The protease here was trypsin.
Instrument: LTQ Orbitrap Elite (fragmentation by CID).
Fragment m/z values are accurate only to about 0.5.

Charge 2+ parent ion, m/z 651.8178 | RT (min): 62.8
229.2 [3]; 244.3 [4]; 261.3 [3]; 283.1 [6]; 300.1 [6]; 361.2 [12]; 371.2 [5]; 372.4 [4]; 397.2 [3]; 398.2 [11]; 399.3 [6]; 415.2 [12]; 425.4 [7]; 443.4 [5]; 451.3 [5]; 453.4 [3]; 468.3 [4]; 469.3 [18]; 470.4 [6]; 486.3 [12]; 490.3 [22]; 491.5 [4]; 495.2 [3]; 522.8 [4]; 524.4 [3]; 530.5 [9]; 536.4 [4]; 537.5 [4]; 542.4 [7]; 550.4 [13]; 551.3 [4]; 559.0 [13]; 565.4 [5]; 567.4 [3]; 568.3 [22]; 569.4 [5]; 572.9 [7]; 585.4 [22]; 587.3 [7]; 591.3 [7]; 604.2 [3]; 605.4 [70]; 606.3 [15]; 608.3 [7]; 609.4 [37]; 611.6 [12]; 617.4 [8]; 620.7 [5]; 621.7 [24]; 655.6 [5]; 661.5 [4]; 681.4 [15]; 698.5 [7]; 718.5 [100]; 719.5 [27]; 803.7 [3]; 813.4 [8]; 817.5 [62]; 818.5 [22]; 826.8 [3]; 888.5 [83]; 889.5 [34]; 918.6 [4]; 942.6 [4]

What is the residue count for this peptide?
The peptide has 12 residues.

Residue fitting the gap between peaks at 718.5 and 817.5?
The residue mass of valine (V) is 99.1, which matches the gap of 99.0.

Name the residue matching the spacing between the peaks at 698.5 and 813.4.
Spacing 114.9 -> aspartate (D), residue mass 115.0.

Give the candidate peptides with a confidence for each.
1. DAGK(carb)AVIDEGER (90%)

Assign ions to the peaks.
718.5	y6
888.5	y8
605.4	y5
817.5	y7
889.5	y8 isotope
719.5	y6 isotope
585.4	b6
568.3	b6-NH3
490.3	y4
818.5	y7 isotope
469.3	b5-NH3
606.3	y5 isotope
681.4	b7-NH3
559.0	y10++
361.2	y3
415.2	b4
486.3	b5
398.2	b4-NH3
530.5	y9++
813.4	b8
587.3	y5-H2O
698.5	b7
470.4	b5-NH3 isotope
569.4	b6-NH3 isotope
244.3	b3
468.3	b5-H2O
942.6	b9
491.5	y4 isotope
397.2	b4-H2O
567.4	b6-H2O

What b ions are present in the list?
b3, b4, b5, b6, b7, b8 and b9.

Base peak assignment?
The signal at m/z 718.5 corresponds to y6, namely the last 6 residues (IDEGER), charge 1+.

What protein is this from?
hydroperoxide dehydratase (CFC21_073680, A0A9R1HLW6, Triticum aestivum), residues 286 to 297 (other genes whose proteins hold it: 2).